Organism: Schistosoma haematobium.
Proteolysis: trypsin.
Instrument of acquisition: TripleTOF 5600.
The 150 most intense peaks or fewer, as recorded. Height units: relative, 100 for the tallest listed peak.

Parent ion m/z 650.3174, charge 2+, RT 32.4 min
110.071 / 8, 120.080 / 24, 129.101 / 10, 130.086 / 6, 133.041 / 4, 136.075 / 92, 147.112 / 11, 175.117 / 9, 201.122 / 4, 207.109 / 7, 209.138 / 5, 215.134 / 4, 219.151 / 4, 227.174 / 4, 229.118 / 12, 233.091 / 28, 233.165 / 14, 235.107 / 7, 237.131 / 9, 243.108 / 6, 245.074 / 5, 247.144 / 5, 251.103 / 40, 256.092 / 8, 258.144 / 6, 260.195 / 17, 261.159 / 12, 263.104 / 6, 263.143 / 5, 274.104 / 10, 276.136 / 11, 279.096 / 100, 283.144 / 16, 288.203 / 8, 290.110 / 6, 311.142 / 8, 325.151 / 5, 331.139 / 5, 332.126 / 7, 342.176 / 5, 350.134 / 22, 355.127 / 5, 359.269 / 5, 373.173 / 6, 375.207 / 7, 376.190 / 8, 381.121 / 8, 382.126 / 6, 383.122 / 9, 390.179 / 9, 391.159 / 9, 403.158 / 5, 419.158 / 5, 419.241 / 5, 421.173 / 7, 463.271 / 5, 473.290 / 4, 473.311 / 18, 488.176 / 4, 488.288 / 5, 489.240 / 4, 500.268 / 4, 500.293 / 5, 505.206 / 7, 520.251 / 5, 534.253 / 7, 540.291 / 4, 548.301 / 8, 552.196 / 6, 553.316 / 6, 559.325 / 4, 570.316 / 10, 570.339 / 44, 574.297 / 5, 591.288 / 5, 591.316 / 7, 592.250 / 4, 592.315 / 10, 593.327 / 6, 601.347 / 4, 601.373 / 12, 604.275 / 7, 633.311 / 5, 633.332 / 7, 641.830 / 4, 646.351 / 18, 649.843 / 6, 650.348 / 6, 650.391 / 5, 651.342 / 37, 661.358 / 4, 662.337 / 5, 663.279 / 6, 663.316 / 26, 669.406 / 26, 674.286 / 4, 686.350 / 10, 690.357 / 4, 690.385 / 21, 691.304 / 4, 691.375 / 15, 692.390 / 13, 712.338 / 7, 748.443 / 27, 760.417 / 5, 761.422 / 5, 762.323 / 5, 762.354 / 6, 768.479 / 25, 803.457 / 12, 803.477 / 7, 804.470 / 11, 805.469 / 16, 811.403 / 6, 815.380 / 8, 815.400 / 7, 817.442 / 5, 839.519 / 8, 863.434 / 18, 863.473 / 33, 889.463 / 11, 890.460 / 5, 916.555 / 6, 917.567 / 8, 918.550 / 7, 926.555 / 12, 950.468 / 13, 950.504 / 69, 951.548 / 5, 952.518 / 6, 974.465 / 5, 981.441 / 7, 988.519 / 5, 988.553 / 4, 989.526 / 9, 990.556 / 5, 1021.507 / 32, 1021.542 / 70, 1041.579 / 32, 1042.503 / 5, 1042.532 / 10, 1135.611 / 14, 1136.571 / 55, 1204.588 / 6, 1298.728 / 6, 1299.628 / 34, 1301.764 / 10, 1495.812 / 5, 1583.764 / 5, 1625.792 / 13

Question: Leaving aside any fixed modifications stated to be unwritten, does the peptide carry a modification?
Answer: No, none.

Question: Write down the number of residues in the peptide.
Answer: It has 11 residues.

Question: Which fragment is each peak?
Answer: y1 (147.112) | y2 (260.195) | y3 (359.269) | y4 (473.311) | y5 (601.373) | y6 (748.443) | y7 (863.473) | y8 (950.504) | y9 (1021.542) | y10 (1136.571) | b2 (279.096) | b3 (350.134) | b5 (552.196) | y1-NH3 (130.086) | b3-H2O (332.126) | b4-H2O (419.158) | a2 (251.103) | precursor (1299.628) | internal DF (263.104) | internal DAS (274.104) | internal FQ (276.136) | internal FQN (390.179) | internal ASDF (421.173) | internal DFQN (505.206) | immonium F (120.080) | immonium Y (136.075)

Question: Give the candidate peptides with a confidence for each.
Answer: {"YDASDFQNVLK": "99%"}

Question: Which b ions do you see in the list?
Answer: b2, b3 and b5.